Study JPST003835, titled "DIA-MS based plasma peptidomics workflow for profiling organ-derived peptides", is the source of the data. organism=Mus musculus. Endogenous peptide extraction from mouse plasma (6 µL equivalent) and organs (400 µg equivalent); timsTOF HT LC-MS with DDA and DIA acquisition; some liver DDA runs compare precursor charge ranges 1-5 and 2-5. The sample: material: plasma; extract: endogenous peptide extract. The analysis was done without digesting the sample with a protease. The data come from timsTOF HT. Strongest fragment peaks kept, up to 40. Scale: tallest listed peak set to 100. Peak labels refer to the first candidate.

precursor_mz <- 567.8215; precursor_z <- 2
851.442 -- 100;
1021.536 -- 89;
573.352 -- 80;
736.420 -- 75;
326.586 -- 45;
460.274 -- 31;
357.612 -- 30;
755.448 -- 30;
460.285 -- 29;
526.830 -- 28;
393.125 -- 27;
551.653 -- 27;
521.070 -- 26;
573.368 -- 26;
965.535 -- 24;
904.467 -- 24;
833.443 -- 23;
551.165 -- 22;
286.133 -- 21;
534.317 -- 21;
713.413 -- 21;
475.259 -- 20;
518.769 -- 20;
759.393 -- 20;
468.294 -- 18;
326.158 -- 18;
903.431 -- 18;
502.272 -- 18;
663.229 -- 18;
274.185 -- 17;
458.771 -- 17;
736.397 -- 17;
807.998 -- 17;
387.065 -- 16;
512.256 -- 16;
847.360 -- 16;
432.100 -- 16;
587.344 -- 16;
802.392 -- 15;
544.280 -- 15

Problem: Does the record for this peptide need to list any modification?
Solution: No modifications to list.

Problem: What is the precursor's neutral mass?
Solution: 1133.628 Da, calculated as (m/z − 1.00728) × 2.

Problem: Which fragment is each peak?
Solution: 274.185 [y2 +RV]; 460.274 [y3 +W]; 573.352 [y4 +L]; 736.420 [y5 +Y]; 851.442 [y6 +D]; 1021.536 [y8 +GL]; 833.443 [y6-H2O]; 502.272 [y8-H2O^2]; 544.280 [b5-H2O]

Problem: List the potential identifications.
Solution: IGLDYLWRV, probability 0.99